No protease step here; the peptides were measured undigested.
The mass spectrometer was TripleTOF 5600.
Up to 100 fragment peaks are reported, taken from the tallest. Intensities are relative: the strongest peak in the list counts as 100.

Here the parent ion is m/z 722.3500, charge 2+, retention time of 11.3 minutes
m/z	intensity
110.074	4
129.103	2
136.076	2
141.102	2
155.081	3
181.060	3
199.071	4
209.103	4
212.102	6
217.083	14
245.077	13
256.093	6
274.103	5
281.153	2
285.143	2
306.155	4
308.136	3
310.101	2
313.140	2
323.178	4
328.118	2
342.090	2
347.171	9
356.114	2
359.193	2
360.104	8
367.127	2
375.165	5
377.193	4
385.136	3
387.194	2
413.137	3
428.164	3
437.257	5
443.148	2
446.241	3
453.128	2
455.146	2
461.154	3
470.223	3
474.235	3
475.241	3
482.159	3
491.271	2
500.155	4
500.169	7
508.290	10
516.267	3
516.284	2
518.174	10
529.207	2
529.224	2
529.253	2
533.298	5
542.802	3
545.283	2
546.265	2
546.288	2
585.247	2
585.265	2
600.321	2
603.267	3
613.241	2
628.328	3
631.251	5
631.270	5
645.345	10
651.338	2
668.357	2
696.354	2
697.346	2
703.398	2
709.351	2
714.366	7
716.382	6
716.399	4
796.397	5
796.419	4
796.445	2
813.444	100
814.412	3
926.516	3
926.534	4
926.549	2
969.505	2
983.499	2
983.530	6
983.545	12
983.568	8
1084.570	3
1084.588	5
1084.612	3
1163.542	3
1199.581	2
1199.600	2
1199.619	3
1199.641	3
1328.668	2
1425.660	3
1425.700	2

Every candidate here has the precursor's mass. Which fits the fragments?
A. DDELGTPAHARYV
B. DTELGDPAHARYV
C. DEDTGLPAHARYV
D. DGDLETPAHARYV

C - DEDTGLPAHARYV.

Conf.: 0.99
Marked peaks:
mz,ion
110.074,immonium H
136.076,immonium Y
209.103,internal-AH
217.083,a2
245.077,b2
256.093,internal-DTG-H2O
274.103,internal-DTG
281.153,y2
306.155,internal-PAH
342.090,b3-H2O
360.104,b3
377.193,internal-PAHA
437.257,y3
443.148,b4-H2O
461.154,b4
491.271,y4-NH3
500.169,b5-H2O
508.290,y4
518.174,b5
533.298,internal-PAHAR
542.802,y10++
600.321,y11++
603.267,a6
613.241,b6-H2O
628.328,y5-NH3
631.251,b6
645.345,y5
696.354,internal-PAHARY
716.382,y6
796.419,y7-NH3
813.444,y7
926.516,y8
983.545,y9
1084.588,y10
1163.542,b11
1199.619,y11
1328.668,y12